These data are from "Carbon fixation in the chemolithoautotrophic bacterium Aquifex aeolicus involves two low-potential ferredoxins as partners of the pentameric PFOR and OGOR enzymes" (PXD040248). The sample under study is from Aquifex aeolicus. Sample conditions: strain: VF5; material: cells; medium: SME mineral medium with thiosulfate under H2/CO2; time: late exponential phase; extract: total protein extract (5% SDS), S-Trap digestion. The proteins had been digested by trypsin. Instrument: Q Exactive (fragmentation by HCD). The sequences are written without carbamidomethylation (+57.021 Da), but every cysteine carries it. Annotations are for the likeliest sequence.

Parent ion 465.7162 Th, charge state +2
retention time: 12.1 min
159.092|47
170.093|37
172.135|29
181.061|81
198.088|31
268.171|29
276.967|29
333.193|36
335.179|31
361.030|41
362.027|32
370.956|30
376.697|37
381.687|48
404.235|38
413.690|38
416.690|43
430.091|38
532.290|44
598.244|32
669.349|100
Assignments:
ion	m/z
y2+	333.193
y3+	404.235
y4+	532.290
y5+	669.349
y5++	335.179
b5+	598.244
b2-CH4SO+	198.088
immonium W	159.092
Match: NM[Oxidation]HQAWK
ID confidence: 99%
PTMs: oxidation on M2
Calculated mass: 929.4178 Da
Share of listed intensity explained: 41%
Bonds covered: 4 of 6
Source protein: Heterodisulfide reductase subunit B (aq_392, O66713)
Neutral mass: 929.418 Da
Order taken from the database: N1-M2, W6-K7